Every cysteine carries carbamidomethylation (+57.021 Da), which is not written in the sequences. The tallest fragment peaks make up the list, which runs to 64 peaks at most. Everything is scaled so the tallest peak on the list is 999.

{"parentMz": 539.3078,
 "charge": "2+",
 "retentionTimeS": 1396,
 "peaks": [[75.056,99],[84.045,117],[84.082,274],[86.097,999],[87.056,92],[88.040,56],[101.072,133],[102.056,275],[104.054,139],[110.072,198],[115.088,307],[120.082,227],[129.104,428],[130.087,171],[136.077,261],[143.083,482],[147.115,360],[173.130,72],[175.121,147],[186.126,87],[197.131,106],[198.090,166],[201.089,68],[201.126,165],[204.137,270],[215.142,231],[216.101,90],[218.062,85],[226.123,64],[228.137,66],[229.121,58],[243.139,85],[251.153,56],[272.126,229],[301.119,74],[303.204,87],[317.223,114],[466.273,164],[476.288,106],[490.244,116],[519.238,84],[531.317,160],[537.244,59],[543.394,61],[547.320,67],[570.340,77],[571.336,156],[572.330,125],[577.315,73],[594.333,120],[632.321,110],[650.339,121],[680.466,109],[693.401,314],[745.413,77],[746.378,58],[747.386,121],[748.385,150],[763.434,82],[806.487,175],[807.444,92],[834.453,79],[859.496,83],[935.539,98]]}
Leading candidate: AAEIVQYGVK
Confidence: 0.99
Error: +13.4 ppm
Bonds covered: 7 of 9
Species: Homo sapiens
Observed mass: 1076.601 Da
Cleavage: one end was not made by the enzyme
Peaks accounted for: immonium L/I = 86.097, b2 = 143.083, y1-18 = 129.104, y1 = 147.115, y6 = 693.401, a2 = 115.088, immonium E = 102.056, immonium K-17 = 84.082, immonium Y = 136.077, b3 = 272.126, y7 = 806.487, y1-17 = 130.087, y4 = 466.273, immonium Q = 101.072, y5 = 594.333, immonium E-18 = 84.045, y8 = 935.539, y3 = 303.204

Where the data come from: Organism(s): Homo sapiens. Sample details: strain: HK-2; material: cells. The proteins underwent trypsin digestion. The spectra come from Q Exactive, and fragmentation was by HCD.